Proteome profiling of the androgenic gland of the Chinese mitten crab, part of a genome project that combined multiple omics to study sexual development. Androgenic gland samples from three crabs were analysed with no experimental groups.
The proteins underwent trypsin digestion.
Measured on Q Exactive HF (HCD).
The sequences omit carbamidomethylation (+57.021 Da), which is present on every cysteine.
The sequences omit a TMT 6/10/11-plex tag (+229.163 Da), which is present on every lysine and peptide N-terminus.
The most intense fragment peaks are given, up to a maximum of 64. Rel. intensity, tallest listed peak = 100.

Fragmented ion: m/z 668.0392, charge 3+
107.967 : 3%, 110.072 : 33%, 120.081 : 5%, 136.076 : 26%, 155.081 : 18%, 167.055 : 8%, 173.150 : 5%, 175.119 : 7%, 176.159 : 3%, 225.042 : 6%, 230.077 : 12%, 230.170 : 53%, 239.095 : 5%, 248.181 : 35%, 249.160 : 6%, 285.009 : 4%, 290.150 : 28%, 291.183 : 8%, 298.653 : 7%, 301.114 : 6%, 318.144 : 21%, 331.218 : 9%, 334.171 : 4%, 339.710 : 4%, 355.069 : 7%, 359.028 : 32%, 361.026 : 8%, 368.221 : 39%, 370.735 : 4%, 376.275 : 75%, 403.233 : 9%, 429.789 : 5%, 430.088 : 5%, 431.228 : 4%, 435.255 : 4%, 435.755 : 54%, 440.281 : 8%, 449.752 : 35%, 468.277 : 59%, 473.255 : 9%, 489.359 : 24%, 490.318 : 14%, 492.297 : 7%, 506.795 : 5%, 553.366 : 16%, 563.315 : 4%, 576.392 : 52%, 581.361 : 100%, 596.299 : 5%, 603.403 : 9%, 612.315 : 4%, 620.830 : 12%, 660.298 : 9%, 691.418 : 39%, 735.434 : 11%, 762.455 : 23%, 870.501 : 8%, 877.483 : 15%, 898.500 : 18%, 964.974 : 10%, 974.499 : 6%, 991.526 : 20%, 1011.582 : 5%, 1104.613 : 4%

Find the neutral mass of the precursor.
In daltons, 2001.096, from (m/z − 1.00728) × 3.

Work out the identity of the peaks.
376.275 [y1 +K], 489.359 [y2 +I], 576.392 [y3 +S], 691.418 [y4 +D], 762.455 [y5 +A], 877.483 [y6 +N[+0.9840]], 991.526 [y7 +N], 1104.613 [y8 +I], 331.218 [b1 +T], 468.277 [b2 +H], 581.361 [b3 +L], 291.183 [b3++], 339.710 [b4++ +P], 735.434 [b5 +G], 368.221 [b5++], 898.500 [b6 +Y], 449.752 [b6++], 1011.582 [b7 +I], 563.315 [b8++ +N], 620.830 [b9++ +N[+0.9840]], 974.499 [y7-NH3], 612.315 [b9-NH3++], 440.281 [a2], 553.366 [a3], 870.501 [a6], 155.081 [internal-PG], 230.077 [internal-NN[+0.9840]], 301.114 [internal-NN[+0.9840]A], 318.144 [internal-PGY], 431.228 [internal-LPGY], 660.298 [internal-PGYINN[+0.9840]], 110.072 [immonium H], 136.076 [immonium Y], 230.170 [whole tag]

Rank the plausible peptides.
1. THLPGYINN[+0.9840]ADSIK, probability 0.99

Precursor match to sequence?
The m/z calculates to 668.0385, so the error is +1.0 ppm.

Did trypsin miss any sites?
It has none.

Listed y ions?
y1, y2, y3, y4, y5, y6, y7 and y8.